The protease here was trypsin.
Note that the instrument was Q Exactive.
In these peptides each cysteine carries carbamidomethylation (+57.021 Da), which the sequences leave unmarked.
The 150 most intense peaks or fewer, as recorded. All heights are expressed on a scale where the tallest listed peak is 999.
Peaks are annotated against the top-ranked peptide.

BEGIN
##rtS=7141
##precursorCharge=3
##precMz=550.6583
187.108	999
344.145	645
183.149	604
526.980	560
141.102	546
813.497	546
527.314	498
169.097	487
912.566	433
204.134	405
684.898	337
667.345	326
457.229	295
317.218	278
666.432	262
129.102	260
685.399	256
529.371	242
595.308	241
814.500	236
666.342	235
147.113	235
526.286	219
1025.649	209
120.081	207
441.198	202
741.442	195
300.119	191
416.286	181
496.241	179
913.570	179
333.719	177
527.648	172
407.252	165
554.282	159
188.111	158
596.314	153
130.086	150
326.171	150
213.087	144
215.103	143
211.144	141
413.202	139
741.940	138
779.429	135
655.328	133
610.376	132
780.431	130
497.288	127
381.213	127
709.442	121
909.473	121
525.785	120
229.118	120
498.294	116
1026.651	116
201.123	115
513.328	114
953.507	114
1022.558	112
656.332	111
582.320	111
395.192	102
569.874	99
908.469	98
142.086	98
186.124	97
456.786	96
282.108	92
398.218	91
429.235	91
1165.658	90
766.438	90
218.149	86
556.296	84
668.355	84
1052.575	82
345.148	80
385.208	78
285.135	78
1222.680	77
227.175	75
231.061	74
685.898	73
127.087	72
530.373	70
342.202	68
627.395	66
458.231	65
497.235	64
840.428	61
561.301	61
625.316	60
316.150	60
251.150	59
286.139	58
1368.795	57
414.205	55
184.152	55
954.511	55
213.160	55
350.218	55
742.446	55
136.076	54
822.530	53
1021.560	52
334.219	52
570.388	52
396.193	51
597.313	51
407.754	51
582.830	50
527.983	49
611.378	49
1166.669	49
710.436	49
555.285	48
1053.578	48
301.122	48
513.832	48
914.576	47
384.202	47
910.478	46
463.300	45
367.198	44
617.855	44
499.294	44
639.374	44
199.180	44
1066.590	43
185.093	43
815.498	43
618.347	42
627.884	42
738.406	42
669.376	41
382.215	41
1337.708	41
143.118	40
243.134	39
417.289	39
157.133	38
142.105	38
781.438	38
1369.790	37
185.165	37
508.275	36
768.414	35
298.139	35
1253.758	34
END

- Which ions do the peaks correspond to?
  {"120.081": "immonium F", "129.102": "y1-H2O", "130.086": "y1-NH3", "141.102": "a2", "142.105": "a2 isotope", "147.113": "y1", "169.097": "b2", "183.149": "int PI-CO", "184.152": "int PI-CO isotope", "185.165": "int LV-CO", "186.124": "y2-H2O", "187.108": "y2-NH3", "188.111": "y2-NH3 isotope", "199.180": "int LL-CO", "201.123": "int ID-CO", "204.134": "y2", "211.144": "int PI", "213.160": "int LV", "227.175": "int LL", "229.118": "int ID", "231.061": "int DD", "251.150": "int HL", "285.135": "int FH", "317.218": "y3", "326.171": "int PID", "333.719": "y6++", "334.219": "y6++ isotope", "342.202": "int DLL", "344.145": "int IDD", "345.148": "int IDD isotope", "350.218": "int HLV", "384.202": "int VFH", "398.218": "int FHL", "407.252": "y7++", "407.754": "y7++ isotope", "416.286": "y4", "417.289": "y4 isotope", "441.198": "int PIDD", "456.786": "y8++", "457.229": "int IDDL", "458.231": "int IDDL isotope", "463.300": "int HLVL", "497.288": "int LVFH", "513.328": "y9++", "513.832": "y9++ isotope", "526.980": "y14+++", "527.314": "y14+++ isotope", "527.648": "y14+++ 2nd isotope", "527.983": "y14+++ 3rd isotope", "529.371": "y5", "530.373": "y5 isotope", "554.282": "int PIDDL", "555.285": "int PIDDL isotope", "561.301": "b10++", "569.874": "y10++", "625.316": "b6", "666.432": "y6", "684.898": "y12++", "685.399": "y12++ isotope", "685.898": "y12++ 2nd isotope", "738.406": "b7", "741.442": "y13++", "741.940": "y13++ isotope", "742.446": "y13++ 2nd isotope", "813.497": "y7", "814.500": "y7 isotope", "815.498": "y7 2nd isotope", "912.566": "y8", "913.570": "y8 isotope", "914.576": "y8 2nd isotope", "1025.649": "y9", "1026.651": "y9 isotope", "1253.758": "y11", "1368.795": "y12", "1369.790": "y12 isotope"}

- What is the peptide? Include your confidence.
  APIDDLLVFHLVLGK
P(correct): 0.99
Another precursor seems to contribute: DVPDSLLELAVDYAK, 3+, precursor 549.95. Ions: b2 215.103, y2 218.149, y3 381.213, y4 496.241, y5 595.308, y6 666.342, y7 779.429, y8 908.469, y9 1021.560